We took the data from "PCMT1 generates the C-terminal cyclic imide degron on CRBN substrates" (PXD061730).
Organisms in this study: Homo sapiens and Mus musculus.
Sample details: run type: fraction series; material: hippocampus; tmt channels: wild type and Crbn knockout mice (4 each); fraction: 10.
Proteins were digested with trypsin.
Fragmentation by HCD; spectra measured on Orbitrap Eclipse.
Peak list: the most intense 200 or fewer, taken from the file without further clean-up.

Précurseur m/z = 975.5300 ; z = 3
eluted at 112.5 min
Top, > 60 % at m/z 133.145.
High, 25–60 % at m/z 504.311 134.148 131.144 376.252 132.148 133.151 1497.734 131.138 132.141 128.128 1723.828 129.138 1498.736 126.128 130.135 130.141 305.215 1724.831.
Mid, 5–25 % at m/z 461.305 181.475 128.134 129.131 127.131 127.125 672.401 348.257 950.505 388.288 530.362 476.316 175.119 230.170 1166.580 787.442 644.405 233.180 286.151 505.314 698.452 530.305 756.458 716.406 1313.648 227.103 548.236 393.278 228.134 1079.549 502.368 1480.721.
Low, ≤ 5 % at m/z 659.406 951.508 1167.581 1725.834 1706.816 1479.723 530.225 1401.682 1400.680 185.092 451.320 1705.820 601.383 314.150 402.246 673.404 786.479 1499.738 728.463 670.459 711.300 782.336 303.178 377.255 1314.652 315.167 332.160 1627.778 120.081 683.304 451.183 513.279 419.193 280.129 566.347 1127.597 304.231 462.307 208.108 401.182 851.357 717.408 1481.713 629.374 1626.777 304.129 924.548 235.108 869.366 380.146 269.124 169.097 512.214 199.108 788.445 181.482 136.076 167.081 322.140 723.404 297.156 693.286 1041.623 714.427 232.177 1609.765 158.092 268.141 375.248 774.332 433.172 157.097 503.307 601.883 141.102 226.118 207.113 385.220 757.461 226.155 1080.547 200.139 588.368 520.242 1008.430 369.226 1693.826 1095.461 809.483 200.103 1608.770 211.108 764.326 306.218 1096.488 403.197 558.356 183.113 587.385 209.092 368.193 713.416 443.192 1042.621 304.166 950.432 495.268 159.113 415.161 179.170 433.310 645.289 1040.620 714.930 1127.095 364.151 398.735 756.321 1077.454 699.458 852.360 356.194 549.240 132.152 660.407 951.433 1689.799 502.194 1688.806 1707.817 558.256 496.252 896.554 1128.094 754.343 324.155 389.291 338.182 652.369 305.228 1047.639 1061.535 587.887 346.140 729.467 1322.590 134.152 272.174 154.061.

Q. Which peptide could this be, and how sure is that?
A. (+304.21)-AQPAPK(+304.21)PEPSFSEYASVQVQR, probability 99%

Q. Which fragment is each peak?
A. 175.119 = y1 | 303.178 = y2 | 402.246 = y3 | 530.305 = y4 | 629.374 = y5 | 716.406 = y6 | 787.442 = y7 | 950.505 = y8 | 1079.549 = y9 | 1166.580 = y10 | 1313.648 = y11 | 1400.680 = y12 | 1497.734 = y13 | 1626.777 = y14 | 1723.828 = y15 | 1127.095 = y17^2 | 376.252 = b1 | 504.311 = b2 | 672.401 = b4 | 601.383 = b6^2 | 714.427 = b8^2 | 158.092 = y1-NH3 | 286.151 = y2-NH3 | 385.220 = y3-NH3 | 513.279 = y4-NH3 | 1061.535 = y9-H2O | 1479.723 = y13-H2O | 1480.721 = y13-NH3 | 1608.770 = y14-H2O | 1705.820 = y15-H2O | 348.257 = a1 | 476.316 = a2 | 644.405 = a4 | 141.102 = PA-CO internal | 157.097 = PS-CO internal | 167.081 = PS-H2O internal | 169.097 = PA internal | 185.092 = PS internal | 199.108 = PE-CO internal | 200.139 = VQ-CO internal | 207.113 = SF-CO internal | 209.092 = PE-H2O internal | 226.118 = QP internal | 227.103 = PE internal | 228.134 = VQ internal | 235.108 = SF internal | 297.156 = QPA internal | 304.129 = SFS-H2O internal | 314.150 = PSF-H2O internal | 315.167 = SVQ internal | 322.140 = SFS internal | 324.155 = PEP internal | 332.160 = PSF internal | 346.140 = FSE-H2O internal | 356.194 = QVQ internal | 364.151 = FSE internal | 380.146 = SEY internal | 419.193 = PSFS internal | 451.183 = SFSE internal | 502.368 = PK(+304.21)-CO internal | 530.362 = PK(+304.21) internal | 548.236 = PSFSE internal | 558.256 = PEPSF internal | 645.289 = PEPSFS internal | 659.406 = K(+304.21)PE internal | 698.452 = PAPK(+304.21) internal | 711.300 = PSFSEY internal | 756.458 = PK(+304.21)PE internal | 924.548 = PAPK(+304.21)PE internal | 120.081 = imm(F) | 136.076 = imm(Y) | 305.215 = whole tag | 126.128 = reporter ion | 127.125 = reporter ion | 127.131 = reporter ion | 128.128 = reporter ion | 128.134 = reporter ion | 129.131 = reporter ion | 129.138 = reporter ion | 130.135 = reporter ion | 130.141 = reporter ion | 131.138 = reporter ion | 131.144 = reporter ion | 132.141 = reporter ion | 132.148 = reporter ion | 132.152 = reporter ion | 133.145 = reporter ion | 133.151 = reporter ion | 134.148 = reporter ion | 134.152 = reporter ion | 306.218 = whole tag isotope | 377.255 = b1 isotope | 505.314 = b2 isotope | 549.240 = PSFSE internal isotope | 601.883 = b6^2 isotope | 660.407 = K(+304.21)PE internal isotope | 673.404 = b4 isotope | 699.458 = PAPK(+304.21) internal isotope | 714.930 = b8^2 isotope | 717.408 = y6 isotope | 757.461 = PK(+304.21)PE internal isotope | 788.445 = y7 isotope | 951.508 = y8 isotope | 1080.547 = y9 isotope | 1127.597 = y17^2 isotope | 1128.094 = y17^2 2nd isotope | 1167.581 = y10 isotope | 1314.652 = y11 isotope | 1401.682 = y12 isotope | 1481.713 = y13-NH3 isotope | 1498.736 = y13 isotope | 1499.738 = y13 2nd isotope | 1609.765 = y14-H2O isotope | 1627.778 = y14 isotope | 1706.816 = y15-H2O isotope | 1707.817 = y15-H2O 2nd isotope | 1724.831 = y15 isotope | 1725.834 = y15 2nd isotope